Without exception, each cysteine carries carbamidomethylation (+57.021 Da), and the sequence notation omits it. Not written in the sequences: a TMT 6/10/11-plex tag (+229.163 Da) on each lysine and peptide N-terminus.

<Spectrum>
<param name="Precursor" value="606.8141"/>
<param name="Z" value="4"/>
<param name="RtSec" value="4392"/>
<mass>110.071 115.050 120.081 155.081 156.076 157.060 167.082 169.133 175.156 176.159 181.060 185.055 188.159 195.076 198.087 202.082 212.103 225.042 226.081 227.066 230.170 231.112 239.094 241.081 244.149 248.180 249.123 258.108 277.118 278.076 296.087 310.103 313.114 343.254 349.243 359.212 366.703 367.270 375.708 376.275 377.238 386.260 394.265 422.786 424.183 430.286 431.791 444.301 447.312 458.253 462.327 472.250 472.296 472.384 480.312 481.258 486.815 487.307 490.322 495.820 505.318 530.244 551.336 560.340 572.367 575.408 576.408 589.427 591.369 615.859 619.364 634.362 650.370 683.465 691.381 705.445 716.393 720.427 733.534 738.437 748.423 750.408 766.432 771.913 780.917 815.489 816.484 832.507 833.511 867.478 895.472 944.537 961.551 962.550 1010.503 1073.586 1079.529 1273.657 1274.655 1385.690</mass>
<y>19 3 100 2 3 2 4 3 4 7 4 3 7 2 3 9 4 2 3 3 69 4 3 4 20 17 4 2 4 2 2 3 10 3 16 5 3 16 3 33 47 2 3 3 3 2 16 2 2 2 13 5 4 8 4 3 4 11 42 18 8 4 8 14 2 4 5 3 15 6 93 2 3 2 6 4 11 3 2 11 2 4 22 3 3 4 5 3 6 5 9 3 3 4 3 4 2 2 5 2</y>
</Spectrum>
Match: FIEFEDS[Phospho]QEQEKK - 0.99
Calculated monoisotopic mass: 2423.2230 Da | Bonds covered: 11 of 12 | Protein: C-Jun-amino-terminal kinase-interacting protein 4 (SPAG9, O60271)
Peak identities:
120.081  F immonium
230.170  intact tag
249.123  EF-CO internal
258.108  QE internal
277.118  EF internal
349.243  a1
367.270  y2 2+
376.275  y1
377.238  b1
422.786  y3-H2O 2+
431.791  y3 2+
462.327  a2
472.250  y7 3+
486.815  y4-H2O 2+
487.307  y4-NH3 2+
490.322  b2
495.820  y4 2+
551.336  y5-H2O 2+
560.340  y5 2+
591.369  a3
615.859  y6-NH3 2+
619.364  b3
716.393  y8-H3PO4 2+
733.534  y2
738.437  a4
748.423  b4-H2O
766.432  b4
780.917  y9-H3PO4 2+
867.478  a5
895.472  b5
1010.503  b6
1079.529  b7-H3PO4

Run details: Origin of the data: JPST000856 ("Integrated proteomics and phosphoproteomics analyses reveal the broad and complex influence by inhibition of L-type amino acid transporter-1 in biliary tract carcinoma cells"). Sample origin: Homo sapiens. Sample conditions: strain: KKU-213; material: biliary tract cancer cells; extract: IMAC phosphopeptide enrichment. Proteins were cut into peptides with trypsin. Data were collected on Q Exactive.